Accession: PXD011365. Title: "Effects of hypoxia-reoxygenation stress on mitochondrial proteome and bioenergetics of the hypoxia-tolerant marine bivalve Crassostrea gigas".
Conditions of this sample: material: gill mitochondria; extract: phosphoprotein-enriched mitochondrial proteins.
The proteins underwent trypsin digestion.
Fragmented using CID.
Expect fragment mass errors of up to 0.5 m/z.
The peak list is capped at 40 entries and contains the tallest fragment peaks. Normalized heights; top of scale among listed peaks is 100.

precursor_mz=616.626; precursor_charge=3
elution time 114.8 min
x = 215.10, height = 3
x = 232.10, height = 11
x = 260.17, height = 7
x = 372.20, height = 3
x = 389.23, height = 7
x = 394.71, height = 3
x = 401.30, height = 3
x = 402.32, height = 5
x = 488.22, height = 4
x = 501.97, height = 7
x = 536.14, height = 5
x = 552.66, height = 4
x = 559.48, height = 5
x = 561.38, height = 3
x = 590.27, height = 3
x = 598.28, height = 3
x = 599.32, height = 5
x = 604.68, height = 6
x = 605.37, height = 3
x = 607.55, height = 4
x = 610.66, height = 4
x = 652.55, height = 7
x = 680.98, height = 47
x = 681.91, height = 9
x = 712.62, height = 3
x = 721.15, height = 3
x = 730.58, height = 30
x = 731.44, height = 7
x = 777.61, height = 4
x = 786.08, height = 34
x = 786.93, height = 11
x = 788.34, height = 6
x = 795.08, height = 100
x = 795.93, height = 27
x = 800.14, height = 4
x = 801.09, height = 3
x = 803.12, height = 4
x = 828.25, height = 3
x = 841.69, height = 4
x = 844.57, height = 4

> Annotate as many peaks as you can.
m/z 788.34: y6
m/z 501.97: y8(2+)
m/z 559.48: y9(2+)
m/z 652.55: y10(2+)
m/z 680.98: y11(2+)
m/z 730.58: y12(2+)
m/z 844.57: y14(2+)
m/z 488.22: b4
m/z 599.32: b10(2+)
m/z 232.10: a2
m/z 786.08: b13-H2O(2+) or y13-H2O(2+)
m/z 795.08: y13(2+) or b13(2+)

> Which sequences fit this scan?
C[Carbamidomethyl]VEVGWDTLHDEFIK
Conf.: 99%

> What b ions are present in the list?
b4 and b10.

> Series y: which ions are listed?
y6, y8, y9, y10, y11, y12 and y14.